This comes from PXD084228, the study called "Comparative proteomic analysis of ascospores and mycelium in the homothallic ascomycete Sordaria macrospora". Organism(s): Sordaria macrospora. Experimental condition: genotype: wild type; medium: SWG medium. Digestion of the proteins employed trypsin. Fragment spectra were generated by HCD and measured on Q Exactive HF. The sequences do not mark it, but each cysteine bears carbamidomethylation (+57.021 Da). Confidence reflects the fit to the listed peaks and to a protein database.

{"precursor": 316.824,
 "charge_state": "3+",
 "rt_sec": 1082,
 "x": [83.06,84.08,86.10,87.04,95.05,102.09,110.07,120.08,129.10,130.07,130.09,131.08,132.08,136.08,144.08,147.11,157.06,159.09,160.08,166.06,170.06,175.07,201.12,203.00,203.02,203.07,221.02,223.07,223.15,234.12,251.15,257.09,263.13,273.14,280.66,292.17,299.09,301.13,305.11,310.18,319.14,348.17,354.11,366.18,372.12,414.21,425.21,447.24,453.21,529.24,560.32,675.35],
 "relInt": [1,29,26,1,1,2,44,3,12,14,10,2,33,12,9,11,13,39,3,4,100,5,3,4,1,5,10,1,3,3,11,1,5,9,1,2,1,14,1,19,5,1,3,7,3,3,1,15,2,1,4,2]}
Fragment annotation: y1 at 147.11 | y2 at 310.18 | y3 at 447.24 | y4 at 560.32 | y4^2+ at 280.66 | y5 at 675.35 | y1-H2O at 129.10 | y1-NH3 at 130.09 | y2-H2O at 292.17 | internal-DLH at 366.18 | internal-LHY at 414.21 | internal-SDLH at 453.21 | internal-DLHY at 529.24 | imm. K-NH3 at 84.08 | imm. L/I at 86.10 | imm. H at 110.07 | imm. Y at 136.08 | imm. W at 159.09
First choice: WSDLHYK
Estimated confidence: confident
Could also be: n/a
Formula: C45H61N11O12
Intensity explained: 46%
Bonds covered: 5 of 6
Order not fixed by the main ion series: W1-S2